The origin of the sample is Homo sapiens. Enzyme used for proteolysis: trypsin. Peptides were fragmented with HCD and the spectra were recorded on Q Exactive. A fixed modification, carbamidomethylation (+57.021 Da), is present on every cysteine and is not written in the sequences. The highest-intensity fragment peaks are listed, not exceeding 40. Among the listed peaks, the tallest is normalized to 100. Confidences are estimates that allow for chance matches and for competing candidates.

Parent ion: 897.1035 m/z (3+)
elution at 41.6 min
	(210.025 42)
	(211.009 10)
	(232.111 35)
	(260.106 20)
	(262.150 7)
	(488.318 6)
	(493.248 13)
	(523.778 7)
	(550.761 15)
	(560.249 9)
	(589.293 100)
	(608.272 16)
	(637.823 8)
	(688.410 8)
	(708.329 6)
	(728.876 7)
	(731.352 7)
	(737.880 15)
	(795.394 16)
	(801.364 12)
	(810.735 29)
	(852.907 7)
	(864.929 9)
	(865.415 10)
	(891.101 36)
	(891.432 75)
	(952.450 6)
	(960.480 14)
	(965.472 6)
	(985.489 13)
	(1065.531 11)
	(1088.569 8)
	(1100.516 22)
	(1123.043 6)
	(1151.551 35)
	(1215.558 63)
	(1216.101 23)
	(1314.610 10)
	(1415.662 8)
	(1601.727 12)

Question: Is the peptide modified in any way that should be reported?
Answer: Yes, modified as follows: deamidation on N15.

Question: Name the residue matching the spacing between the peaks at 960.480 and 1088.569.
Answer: Measured gap 128.089 versus residue mass 128.095: a match to lysine (K).

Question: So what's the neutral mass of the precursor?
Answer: Mass (neutral) 2688.289 Da, computed as (m/z − 1.00728) × 3.

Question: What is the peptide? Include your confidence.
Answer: CVKGDSLSLKGETVN[+0.9840]DCHAEIISR
Match confidence: 99%

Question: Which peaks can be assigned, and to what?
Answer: 262.150 y2, 488.318 y4, 985.489 y8, 493.248 y8^2, 1100.516 y9, 550.761 y9^2, 608.272 y10^2, 1314.610 y11, 1415.662 y12, 708.329 y12^2, 1601.727 y14, 801.364 y14^2, 865.415 y15^2, 965.472 y17^2, 1065.531 y19^2, 1123.043 y20^2, 1151.551 y21^2, 810.735 y22^3, 260.106 b2, 560.249 b5, 960.480 b9, 1088.569 b10, 637.823 b12^2, 737.880 b14^2, 795.394 b15^2, 852.907 b16^2, 728.876 b14-H2O^2, 232.111 a2, 891.101 precursor-H2O^3, 891.432 precursor-NH3^3